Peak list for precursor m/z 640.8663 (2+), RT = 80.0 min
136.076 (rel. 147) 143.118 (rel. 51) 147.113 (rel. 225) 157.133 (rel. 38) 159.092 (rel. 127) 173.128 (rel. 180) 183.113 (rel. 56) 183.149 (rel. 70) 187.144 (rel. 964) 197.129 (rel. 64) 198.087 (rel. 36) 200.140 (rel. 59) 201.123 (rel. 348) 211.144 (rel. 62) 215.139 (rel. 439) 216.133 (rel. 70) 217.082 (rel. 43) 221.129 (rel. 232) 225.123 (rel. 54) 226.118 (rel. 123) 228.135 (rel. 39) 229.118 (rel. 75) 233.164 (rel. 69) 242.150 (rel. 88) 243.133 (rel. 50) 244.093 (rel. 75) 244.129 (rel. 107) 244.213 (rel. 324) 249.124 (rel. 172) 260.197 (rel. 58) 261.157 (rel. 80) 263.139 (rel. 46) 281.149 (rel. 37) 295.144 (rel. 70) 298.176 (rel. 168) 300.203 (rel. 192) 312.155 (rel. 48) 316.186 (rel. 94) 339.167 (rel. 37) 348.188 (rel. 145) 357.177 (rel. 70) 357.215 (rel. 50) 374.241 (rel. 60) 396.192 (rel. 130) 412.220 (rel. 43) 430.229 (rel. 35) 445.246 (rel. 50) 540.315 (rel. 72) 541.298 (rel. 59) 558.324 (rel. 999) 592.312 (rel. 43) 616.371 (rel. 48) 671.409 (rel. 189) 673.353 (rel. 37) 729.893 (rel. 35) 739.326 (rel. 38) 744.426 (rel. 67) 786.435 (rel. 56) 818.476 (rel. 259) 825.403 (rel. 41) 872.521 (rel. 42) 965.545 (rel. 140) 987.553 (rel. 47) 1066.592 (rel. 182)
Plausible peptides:
  TLTFFIPLSNK [99%]
Elemental formula: C62H97N13O16; Theoretical neutral mass: 1279.7176 Da; Matched intensity: 69%; Backbone bonds with an ion: 8 of 10; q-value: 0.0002; Observed mass: 1279.718 Da
Peak assignments: y1 = 147.11, y2 = 261.16, y3 = 348.19, y5 = 558.32, y6 = 671.41, y7 = 818.48, y8 = 965.55, y9 = 1066.59, b2 = 215.14, b3 = 316.19, y2-NH3 = 244.13, y5-H2O = 540.32, y5-NH3 = 541.30, b2-H2O = 197.13, b3-H2O = 298.18, b4-H2O = 445.25, b5-H2O = 592.31, a2 = 187.14, LS-CO internal = 173.13, LS-H2O internal = 183.11, IP-CO internal = 183.15, LS internal = 201.12, IP internal = 211.14, TF-CO internal = 221.13, TF internal = 249.12, FF internal = 295.14, TFF internal = 396.19, PLSN internal = 412.22

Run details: Organism(s): Entamoeba histolytica HM-1:IMSS. Sample details: strain: HM-1:IMSS; material: trophozoites; genotype: empty vector (pEhEx-HA mock); treatment: DSP crosslinking; medium: BIS medium; extract: anti-HA co-immunoprecipitation eluate. Digested with trypsin. Measurements were performed with Orbitrap Fusion Lumos as the instrument.